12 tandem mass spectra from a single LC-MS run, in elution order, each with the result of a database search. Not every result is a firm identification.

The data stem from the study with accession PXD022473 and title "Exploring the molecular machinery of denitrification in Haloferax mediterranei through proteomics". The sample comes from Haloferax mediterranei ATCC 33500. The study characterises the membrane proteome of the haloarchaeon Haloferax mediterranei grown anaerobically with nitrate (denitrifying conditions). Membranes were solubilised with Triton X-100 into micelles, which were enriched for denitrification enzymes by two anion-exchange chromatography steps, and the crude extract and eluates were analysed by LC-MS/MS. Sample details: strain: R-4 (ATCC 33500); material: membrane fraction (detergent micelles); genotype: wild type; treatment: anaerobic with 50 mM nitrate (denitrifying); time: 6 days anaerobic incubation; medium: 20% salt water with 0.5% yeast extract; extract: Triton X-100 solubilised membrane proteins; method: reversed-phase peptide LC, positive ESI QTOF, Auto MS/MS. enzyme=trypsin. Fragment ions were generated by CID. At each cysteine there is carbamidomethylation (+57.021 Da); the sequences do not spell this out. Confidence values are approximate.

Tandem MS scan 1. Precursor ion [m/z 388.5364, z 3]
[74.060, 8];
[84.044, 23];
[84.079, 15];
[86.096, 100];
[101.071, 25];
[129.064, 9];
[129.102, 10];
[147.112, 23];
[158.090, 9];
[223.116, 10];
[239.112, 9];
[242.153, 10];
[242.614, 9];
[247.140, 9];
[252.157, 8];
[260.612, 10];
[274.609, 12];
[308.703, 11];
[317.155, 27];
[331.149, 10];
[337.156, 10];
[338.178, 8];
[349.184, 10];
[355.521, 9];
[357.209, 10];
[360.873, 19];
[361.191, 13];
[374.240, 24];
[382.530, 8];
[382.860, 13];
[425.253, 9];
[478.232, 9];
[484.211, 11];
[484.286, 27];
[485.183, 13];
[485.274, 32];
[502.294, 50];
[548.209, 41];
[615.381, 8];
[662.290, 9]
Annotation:
immonium L/I: 86.10
y4: 502.29
b4: 548.21
y4-NH3: 485.27
y4-H2O: 484.29
immonium Q: 101.07
y3: 374.24
y1: 147.11
immonium E-H2O: 84.04
immonium K-NH3: 84.08
b4 2+: 274.61
b4-CH4SO: 484.21
y3-NH3: 357.21
b5 2+: 331.15
y1-H2O: 129.10
y5: 615.38
prec-NH3 3+: 382.53
y1 2+: 74.06
Candidate sequences:
1. M(ox)RDELQQVK isolated at M+1 (prob. 95%)
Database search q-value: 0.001
Observed mass: 1162.587 Da (M+1 peak)

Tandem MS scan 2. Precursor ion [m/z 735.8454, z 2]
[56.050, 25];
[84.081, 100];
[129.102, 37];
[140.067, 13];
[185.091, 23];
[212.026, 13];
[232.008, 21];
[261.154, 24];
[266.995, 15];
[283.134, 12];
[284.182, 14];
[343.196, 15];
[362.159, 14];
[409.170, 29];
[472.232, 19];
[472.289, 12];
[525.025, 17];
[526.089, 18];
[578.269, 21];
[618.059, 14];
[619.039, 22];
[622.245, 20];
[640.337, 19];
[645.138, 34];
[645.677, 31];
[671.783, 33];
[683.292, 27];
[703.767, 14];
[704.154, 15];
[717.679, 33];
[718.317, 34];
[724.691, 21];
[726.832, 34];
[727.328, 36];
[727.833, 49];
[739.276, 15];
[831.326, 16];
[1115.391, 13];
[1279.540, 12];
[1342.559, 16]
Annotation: no assignments
Candidate sequences: unknown
Observed mass: 1469.676 Da

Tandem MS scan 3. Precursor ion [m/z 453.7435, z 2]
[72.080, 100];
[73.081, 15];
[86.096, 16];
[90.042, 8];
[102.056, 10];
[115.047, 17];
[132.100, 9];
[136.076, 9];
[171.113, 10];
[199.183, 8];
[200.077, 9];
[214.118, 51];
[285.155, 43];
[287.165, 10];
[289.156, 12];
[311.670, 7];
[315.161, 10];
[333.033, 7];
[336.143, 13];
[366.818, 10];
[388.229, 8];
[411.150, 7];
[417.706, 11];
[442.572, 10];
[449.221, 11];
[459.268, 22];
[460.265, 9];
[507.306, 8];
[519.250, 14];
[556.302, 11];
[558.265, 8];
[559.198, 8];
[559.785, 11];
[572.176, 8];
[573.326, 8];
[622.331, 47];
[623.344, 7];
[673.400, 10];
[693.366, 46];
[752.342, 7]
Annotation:
immonium V: 72.08
b2: 214.12
y5: 622.33
y6: 693.37
b3: 285.16
y4: 459.27
b5: 519.25
internal VA: 171.11
immonium Y: 136.08
y3: 388.23
y5 2+: 311.67
Candidate sequences:
1. (carb)-AVAYAVNR (prob. 85%)
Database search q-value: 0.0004
Observed mass: 905.472 Da

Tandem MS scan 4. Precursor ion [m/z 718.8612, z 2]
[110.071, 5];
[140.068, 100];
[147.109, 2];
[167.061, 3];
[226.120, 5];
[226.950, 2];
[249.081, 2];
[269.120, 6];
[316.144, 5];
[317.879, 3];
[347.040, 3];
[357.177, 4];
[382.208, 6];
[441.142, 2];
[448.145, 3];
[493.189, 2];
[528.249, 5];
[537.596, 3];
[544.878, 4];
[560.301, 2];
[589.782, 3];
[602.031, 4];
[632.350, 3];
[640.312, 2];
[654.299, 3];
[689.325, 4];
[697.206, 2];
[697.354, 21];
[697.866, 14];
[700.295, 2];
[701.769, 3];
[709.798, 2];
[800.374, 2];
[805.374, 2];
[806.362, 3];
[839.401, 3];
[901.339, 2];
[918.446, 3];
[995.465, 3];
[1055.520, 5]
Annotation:
b2: 269.12
b3: 382.21
immonium H: 110.07
y9: 1055.52
y8: 918.45
b5: 632.35
y7: 805.37
y11-NH3 2+: 640.31
Candidate sequences:
1. (carb)-PQIHLDDETVAR (prob. 40%)
Observed mass: 1435.708 Da

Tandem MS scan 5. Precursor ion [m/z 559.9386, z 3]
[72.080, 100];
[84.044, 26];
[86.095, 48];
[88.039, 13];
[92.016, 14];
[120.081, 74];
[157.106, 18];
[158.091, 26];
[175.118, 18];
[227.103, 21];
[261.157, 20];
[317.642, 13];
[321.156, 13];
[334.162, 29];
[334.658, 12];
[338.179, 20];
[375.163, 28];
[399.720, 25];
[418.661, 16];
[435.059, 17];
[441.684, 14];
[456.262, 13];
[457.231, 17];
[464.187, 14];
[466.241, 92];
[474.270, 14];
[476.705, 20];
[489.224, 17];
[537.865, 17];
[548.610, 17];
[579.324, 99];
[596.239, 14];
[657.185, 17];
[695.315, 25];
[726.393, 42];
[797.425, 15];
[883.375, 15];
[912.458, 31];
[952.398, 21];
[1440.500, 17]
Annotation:
immonium V: 72.08
y4: 579.32
y3: 466.24
immonium F: 120.08
immonium L/I: 86.10
y5: 726.39
y7: 912.46
b7-NH3 2+: 375.16
y1-NH3: 158.09
immonium Q-NH3: 84.04
b6: 695.32
b9: 952.40
y2: 338.18
b9 2+: 476.71
internal FL: 261.16
y1: 175.12
y1-H2O: 157.11
y6: 797.43
b5: 596.24
b4-NH3: 464.19
y2-NH3: 321.16
a1: 88.04
Candidate sequences:
1. DGHK(carb)DVADAFLQYR (prob. 80%)
2. (carb)-DGHKDVADAFLQYR (prob. 10%)
Observed mass: 1676.794 Da

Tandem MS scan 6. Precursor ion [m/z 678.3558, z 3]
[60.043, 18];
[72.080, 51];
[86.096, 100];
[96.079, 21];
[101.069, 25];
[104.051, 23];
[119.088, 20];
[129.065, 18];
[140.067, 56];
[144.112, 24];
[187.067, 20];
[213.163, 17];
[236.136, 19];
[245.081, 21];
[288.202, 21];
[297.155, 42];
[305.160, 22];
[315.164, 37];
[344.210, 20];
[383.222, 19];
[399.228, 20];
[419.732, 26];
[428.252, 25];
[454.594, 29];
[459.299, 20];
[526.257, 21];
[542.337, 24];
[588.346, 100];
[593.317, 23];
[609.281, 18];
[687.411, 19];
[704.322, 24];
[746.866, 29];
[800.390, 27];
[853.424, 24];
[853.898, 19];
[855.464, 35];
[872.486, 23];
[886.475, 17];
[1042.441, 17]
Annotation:
y4: 588.35
immonium L/I: 86.10
immonium V: 72.08
b3-H2O: 297.16
b3: 315.16
y7-NH3: 855.46
y13 2+: 746.87
immonium Q: 101.07
b4: 428.25
y7: 872.49
immonium M: 104.05
y2: 288.20
y3: 459.30
y6-H2O 2+: 399.23
y5 2+: 344.21
y5: 687.41
Candidate sequences:
1. VSQLLSSMADEGQVEK(carb)LR (prob. 40%)
Observed mass: 2032.046 Da

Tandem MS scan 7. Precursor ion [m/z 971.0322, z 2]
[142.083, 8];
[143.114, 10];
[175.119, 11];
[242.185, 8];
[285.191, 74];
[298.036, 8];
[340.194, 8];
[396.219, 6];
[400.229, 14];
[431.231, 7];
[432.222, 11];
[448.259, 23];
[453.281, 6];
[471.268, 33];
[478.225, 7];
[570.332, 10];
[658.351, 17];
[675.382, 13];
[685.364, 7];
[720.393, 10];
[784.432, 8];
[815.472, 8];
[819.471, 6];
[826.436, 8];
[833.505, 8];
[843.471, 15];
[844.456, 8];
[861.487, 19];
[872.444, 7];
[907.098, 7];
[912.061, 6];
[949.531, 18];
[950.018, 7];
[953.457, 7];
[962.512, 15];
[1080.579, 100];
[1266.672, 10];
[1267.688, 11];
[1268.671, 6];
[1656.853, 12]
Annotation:
y10: 1080.58
b2: 285.19
y4: 471.27
b3: 448.26
b8: 861.49
b6-NH3: 658.35
b8-H2O: 843.47
prec-NH3 2+: 962.51
y3: 400.23
b6: 675.38
y16: 1656.85
y1: 175.12
y5: 570.33
y12: 1266.67
b8-NH3: 844.46
y7: 784.43
y6: 685.36
b3-NH3: 431.23
Candidate sequences:
1. (carb)-LKYGGISVPQAVDVAPQR (prob. 60%)
2. LK(carb)YGGISVPQAVDVAPQR (prob. 30%)
Observed mass: 1940.050 Da

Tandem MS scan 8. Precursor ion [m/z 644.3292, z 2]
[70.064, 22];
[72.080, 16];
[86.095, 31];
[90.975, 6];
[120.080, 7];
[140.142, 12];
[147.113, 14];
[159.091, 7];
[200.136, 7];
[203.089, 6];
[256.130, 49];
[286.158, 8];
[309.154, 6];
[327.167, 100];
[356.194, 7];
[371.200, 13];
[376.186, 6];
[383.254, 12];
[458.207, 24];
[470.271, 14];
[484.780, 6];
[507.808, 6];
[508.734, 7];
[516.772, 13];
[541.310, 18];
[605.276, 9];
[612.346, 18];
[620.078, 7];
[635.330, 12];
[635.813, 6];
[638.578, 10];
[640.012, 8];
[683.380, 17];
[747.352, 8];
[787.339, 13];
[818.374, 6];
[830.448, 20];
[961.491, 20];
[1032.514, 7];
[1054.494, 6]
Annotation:
b3: 327.17
b2: 256.13
immonium L/I: 86.10
b4: 458.21
y9: 961.49
y8: 830.45
y6: 612.35
y5: 541.31
y7: 683.38
immonium V: 72.08
y4: 470.27
y1: 147.11
y10 2+: 516.77
y3: 371.20
prec-H2O 2+: 635.33
b5: 605.28
b7: 747.35
immonium F: 120.08
y10: 1032.51
b10: 1054.49
b8: 818.37
prec-NH3 2+: 635.81
b3-H2O: 309.15
Candidate sequences:
1. (fo)-NLAMFAAAVHSK (prob. 90%)
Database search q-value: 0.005
Observed mass: 1286.644 Da

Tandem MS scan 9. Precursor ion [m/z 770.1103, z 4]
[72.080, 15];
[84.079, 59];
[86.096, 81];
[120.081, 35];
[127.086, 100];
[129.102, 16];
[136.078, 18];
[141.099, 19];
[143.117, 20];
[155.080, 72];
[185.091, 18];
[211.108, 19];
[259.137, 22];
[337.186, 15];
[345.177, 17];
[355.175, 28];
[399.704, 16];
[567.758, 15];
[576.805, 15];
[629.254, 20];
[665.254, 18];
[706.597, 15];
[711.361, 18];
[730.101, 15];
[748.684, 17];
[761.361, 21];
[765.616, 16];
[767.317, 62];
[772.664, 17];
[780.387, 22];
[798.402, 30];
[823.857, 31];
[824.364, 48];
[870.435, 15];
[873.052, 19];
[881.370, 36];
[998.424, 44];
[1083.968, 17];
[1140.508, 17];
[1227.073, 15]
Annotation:
a2: 127.09
immonium L/I: 86.10
b2: 155.08
y13 2+: 767.32
immonium K-NH3: 84.08
y14 2+ 13C: 824.36
y17 2+: 998.42
y15 2+: 881.37
immonium F: 120.08
y14 2+: 823.86
b9: 798.40
b9-H2O: 780.39
internal K(carb)S: 259.14
immonium Y: 136.08
y3-H2O: 345.18
y18 2+: 1083.97
y19 2+: 1140.51
prec-H2O 4+: 765.62
y1-H2O: 129.10
b4-H2O: 337.19
b12-NH3 2+: 576.81
immonium V: 72.08
Candidate sequences:
1. GPVTAAETAIK(carb)SFDIGYDGEDHHIM(ox)SEK (prob. 40%)
Observed mass: 3076.412 Da

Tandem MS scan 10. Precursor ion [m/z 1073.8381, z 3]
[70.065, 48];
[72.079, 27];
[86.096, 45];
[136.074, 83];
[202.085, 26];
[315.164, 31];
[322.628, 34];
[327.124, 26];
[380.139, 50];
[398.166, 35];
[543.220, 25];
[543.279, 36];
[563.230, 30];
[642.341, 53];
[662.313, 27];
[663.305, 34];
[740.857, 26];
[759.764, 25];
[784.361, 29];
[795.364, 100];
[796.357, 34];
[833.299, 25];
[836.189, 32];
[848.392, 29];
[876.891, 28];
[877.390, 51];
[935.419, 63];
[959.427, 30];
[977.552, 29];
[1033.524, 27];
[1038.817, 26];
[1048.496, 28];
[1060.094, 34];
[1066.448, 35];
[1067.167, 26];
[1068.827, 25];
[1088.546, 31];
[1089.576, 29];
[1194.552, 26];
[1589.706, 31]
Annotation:
y15 2+: 795.36
immonium Y: 136.07
y8: 935.42
b6: 642.34
y16 2+ 13C: 877.39
immonium P: 70.07
immonium L/I: 86.10
b5: 543.28
y19 2+: 1066.45
internal PNDA: 398.17
y15: 1589.71
b3: 315.16
y7: 848.39
y16 2+: 876.89
y9: 1048.50
y6: 662.31
immonium V: 72.08
b2: 202.09
Candidate sequences:
1. NSLDIVK(carb)QFSEYYPNDAGSISWQDANSK (prob. 40%)
Observed mass: 3218.492 Da

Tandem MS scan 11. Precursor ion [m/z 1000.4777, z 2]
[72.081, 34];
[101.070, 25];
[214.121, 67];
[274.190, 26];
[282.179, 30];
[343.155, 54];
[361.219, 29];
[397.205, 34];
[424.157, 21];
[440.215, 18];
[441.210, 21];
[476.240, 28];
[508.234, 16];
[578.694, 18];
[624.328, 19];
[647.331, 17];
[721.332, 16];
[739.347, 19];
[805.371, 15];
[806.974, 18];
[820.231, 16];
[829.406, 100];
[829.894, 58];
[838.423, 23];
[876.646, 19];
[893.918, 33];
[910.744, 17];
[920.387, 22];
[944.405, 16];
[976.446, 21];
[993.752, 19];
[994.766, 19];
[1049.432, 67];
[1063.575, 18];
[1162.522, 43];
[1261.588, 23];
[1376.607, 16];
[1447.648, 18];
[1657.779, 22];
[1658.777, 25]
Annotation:
y15 2+: 829.41
b2: 214.12
y9: 1049.43
b3: 343.16
y10: 1162.52
immonium V: 72.08
internal PLAD: 397.21
y16 2+: 893.92
internal PLA: 282.18
y3: 361.22
y4: 476.24
y2: 274.19
y15 13C: 1658.78
y11: 1261.59
b8: 838.42
y8: 920.39
y15: 1657.78
b6: 624.33
y13: 1447.65
b4: 440.22
y12: 1376.61
y7: 805.37
Candidate sequences:
1. (carb)-AVEPLADVLEDDDVDSVR (prob. 85%)
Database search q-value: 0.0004
Observed mass: 1998.941 Da

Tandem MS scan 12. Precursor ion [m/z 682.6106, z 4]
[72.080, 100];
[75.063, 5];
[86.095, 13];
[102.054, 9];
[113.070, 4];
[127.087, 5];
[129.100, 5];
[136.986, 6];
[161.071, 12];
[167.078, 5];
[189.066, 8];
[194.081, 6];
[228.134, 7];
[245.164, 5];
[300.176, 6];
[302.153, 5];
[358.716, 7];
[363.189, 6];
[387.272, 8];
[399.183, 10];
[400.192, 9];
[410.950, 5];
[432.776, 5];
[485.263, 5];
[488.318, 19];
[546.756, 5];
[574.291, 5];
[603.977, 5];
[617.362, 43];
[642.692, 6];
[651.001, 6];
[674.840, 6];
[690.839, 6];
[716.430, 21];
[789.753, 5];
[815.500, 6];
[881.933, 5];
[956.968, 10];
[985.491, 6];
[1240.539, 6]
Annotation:
immonium V: 72.08
y5: 617.36
y6: 716.43
y4: 488.32
immonium L/I: 86.10
a2: 161.07
b18 2+: 956.97
immonium E: 102.05
b2: 189.07
y3: 387.27
y6 2+: 358.72
y7: 815.50
y5-H2O 2+: 300.18
b3: 302.15
Candidate sequences:
1. GMITK(carb)VNDFVAHGTPSVDVVETLVR (prob. 35%)
Observed mass: 2726.413 Da